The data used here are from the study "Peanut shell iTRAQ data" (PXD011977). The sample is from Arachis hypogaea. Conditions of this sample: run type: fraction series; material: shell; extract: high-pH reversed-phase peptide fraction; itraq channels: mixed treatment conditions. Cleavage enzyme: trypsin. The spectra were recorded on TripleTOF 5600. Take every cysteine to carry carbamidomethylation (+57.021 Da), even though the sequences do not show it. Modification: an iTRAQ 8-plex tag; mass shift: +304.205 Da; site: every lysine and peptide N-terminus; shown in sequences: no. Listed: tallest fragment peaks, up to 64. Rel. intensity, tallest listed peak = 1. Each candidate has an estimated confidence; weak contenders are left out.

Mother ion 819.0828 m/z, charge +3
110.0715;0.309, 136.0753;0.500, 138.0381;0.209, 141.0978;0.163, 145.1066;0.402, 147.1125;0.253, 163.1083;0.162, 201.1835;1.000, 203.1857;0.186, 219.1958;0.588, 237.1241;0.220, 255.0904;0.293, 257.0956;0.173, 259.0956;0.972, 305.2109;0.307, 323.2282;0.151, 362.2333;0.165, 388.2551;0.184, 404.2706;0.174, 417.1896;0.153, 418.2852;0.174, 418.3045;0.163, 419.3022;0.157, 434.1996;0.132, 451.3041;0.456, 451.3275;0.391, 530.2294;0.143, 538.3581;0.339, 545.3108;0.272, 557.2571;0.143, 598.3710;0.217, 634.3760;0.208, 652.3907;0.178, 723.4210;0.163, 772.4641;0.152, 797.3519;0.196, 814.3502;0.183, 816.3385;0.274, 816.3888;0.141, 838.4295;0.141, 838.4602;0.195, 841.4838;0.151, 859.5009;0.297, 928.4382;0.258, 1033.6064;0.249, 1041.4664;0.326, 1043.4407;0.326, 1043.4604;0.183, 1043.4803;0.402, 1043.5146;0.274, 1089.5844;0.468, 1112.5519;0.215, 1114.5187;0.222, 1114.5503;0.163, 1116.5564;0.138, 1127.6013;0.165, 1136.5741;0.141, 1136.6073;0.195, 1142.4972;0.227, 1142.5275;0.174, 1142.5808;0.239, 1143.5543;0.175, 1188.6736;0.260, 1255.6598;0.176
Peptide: PLAWSHFNAEGDVEFK (very weak, 35%); else something unlisted (moderate, 65%)
Peak identities: immonium H at 110.0715, tag ion at 305.2109, b4 at 772.4641, b5-H2O at 841.4838, b5 at 859.5009, y7 at 1127.6013